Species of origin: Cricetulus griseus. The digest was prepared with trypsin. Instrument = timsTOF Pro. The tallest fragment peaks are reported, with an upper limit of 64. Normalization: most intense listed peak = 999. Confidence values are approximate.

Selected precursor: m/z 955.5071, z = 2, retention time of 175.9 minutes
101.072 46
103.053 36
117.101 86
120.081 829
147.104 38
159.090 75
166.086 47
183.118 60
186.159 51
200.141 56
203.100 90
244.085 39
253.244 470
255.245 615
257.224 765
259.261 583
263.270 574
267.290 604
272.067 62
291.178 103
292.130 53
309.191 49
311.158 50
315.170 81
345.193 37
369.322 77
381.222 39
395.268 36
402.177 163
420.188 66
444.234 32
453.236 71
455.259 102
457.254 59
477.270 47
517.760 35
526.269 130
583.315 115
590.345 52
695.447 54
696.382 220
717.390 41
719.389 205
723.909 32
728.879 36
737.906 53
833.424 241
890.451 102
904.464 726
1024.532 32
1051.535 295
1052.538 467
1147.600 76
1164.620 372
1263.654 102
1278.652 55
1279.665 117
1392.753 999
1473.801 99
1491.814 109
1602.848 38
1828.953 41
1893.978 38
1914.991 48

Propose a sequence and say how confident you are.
{"[+304.2071]-GDLENAFLNLVQC[+57.0215]I": 0.99}

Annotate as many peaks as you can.
y2 292.130; y3 420.188; b2 477.270; b3 590.345; b4 719.389; b5 833.424; b6 904.464; b7 1051.535; b8 1164.620; b9 1278.652; y3-H2O 402.177; b8-NH3 1147.600; b11-NH3 1473.801; NLVQ internal 455.259; imm. Q 101.072; imm. F 120.081

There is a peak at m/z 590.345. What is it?
m/z 590.345 is assigned as b3, that is, the first 3 residues (GDL), charge 1+.

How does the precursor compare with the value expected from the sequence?
That is an error of +3.0 ppm, since the calculated m/z is 955.5043.

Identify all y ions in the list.
y2 and y3.